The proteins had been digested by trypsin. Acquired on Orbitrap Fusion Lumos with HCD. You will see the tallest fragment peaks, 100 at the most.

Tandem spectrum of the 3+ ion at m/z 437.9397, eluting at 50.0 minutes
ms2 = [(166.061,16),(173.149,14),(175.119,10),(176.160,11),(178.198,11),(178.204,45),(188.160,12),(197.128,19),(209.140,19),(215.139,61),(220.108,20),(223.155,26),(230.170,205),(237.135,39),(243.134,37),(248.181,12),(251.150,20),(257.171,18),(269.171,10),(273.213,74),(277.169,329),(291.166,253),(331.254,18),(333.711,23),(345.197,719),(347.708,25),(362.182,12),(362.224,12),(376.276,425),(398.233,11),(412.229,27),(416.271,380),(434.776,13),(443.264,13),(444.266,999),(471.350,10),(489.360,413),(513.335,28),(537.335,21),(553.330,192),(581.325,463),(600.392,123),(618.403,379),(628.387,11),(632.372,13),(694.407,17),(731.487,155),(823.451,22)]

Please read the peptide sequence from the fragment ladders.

For the precursor at m/z 437.9397 in charge state 3+, the neutral mass is 1310.797 Da.

We read the y series from the C-terminus, starting from water plus a proton (19.018):
y1 376.276: +357.258 = K(+229.16)
y2 489.360: +113.084 = L/I
y3 618.403: +129.043 = E
y4 731.487: +113.084 = L/I
Taking the last y ion from MH+ leaves 580.32 = a gap of unknown composition

b ions, from the N-terminus, starting at a proton (1.007):
b1 345.197: +344.190 = D with the terminal +229.16
b2 444.266: +99.069 = V
b3 581.325: +137.059 = H
b4 694.407: +113.082 = L/I
b5 823.451: +129.044 = E
Gap from the last b ion to MH+ - H2O: 470.34 = possibly K(+229.16) + L/I

Peptide match [TMT6plex]-DVHLELK[TMT6plex]; calc. mass 1310.796 Da. These steps cannot tell L from I.

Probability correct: 99%
Fragment annotation:
209.14  internal VH-28
215.14  internal LE-28
223.16  internal HL-28
230.17  intact tag
237.14  internal VH
243.13  internal LE
251.15  internal HL
291.17  b3(2+)
345.20  b1
347.71  b4(2+)
376.28  y1
412.23  b5(2+)
416.27  a2
434.78  y5(2+)
444.27  b2
471.35  y2-18
489.36  y2
553.33  a3
581.33  b3
600.39  y3-18
618.40  y3
694.41  b4
731.49  y4
823.45  b5